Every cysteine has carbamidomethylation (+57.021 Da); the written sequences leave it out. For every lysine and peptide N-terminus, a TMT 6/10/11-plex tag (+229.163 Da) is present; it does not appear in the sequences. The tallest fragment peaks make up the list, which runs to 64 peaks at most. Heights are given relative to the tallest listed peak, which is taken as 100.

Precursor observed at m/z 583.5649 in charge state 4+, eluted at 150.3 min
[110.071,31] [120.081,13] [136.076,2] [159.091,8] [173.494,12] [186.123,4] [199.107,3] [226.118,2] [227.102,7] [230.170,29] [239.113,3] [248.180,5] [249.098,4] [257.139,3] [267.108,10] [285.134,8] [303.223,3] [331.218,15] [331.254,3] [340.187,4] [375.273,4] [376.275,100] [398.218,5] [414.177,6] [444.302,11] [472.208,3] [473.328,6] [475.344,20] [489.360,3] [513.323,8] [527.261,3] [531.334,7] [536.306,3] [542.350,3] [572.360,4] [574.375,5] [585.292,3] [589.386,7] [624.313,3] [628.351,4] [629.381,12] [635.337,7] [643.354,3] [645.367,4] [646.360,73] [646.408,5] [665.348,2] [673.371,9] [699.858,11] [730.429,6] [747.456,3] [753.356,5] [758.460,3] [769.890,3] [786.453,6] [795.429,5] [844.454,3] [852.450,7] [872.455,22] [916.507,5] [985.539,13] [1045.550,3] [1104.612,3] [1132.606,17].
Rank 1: TLSDPELFHEWTGNVK
Match probability: 0.99
PTMs: only the fixed ones; Elemental formula: C101[13C]8H165N23[15N]2O31; Theoretical neutral mass: 2330.2312 Da; Precursor error: -0.3 ppm; Intensity explained: 83%; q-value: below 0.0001
Fragment annotation:
mz,ion
110.071,immonium H
120.081,immonium F
159.091,immonium W
199.107,int PE-CO
227.102,int PE
230.170,intact tag
239.113,int HE-CO
249.098,int HE-H2O
257.139,int FH-CO
267.108,int HE
285.134,int FH
303.223,a1+
331.218,b1+
340.187,int PEL
376.275,y1+
398.218,int LFH
414.177,int FHE
444.302,b2+
475.344,y2+
513.323,b3-H2O+
527.261,int ELFH
531.334,b3+
572.360,y3-NH3+
589.386,y3+
624.313,int PELFH
628.351,b4-H2O+
629.381,y4-NH3+
635.337,b9++
646.360,b4+
646.408,y4+
665.348,y9-NH3++
699.858,b10++
730.429,y5-NH3+
747.456,y5+
753.356,int PELFHE
872.455,b6+
916.507,y6-NH3+
985.539,b7+
1045.550,y7-NH3+
1104.612,a8+
1132.606,b8+

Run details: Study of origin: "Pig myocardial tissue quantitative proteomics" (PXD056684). Material from Sus scrofa domesticus was analysed. Recorded for this sample: strain: Large White; material: myocardial tissue. Protease used: trypsin. Setup: Orbitrap Fusion, HCD.